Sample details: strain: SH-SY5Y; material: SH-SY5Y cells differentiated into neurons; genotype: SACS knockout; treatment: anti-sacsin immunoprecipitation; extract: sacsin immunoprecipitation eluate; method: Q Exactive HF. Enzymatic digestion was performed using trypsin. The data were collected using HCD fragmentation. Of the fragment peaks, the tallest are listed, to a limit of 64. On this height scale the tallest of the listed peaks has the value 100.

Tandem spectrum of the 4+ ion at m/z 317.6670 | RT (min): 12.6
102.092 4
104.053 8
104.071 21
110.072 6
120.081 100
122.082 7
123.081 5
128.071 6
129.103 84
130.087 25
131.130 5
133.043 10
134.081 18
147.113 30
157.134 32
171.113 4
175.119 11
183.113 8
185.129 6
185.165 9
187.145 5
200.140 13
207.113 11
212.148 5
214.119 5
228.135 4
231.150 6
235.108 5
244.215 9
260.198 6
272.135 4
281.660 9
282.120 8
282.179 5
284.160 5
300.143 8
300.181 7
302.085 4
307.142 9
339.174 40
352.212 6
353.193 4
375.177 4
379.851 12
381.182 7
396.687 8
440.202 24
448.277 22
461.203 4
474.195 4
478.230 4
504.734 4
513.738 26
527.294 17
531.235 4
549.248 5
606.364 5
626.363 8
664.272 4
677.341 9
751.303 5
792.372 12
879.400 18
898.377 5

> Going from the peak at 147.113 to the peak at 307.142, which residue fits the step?
The observed gap, 160.029, agrees with the residue mass of cysteine (C) with carbamidomethylation, 160.031.

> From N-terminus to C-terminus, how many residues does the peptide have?
Length: 10 residues.

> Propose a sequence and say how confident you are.
- IKFSDDRVC[+57.0215]K, 99%

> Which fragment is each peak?
120.08 [immonium F], 129.10 [y1-H2O], 130.09 [y1-NH3], 133.04 [immonium C(cam)], 147.11 [y1], 281.66 [y4(2+)], 307.14 [y2], 339.17 [y5(2+)], 396.69 [y6(2+)], 440.20 [y7(2+)], 474.20 [int(SDDR)], 478.23 [int(KFSD)], 504.73 [y8-H2O(2+)], 513.74 [y8(2+)], 531.24 [int(DRVC[+57.0215])], 677.34 [y5], 792.37 [y6], 879.40 [y7]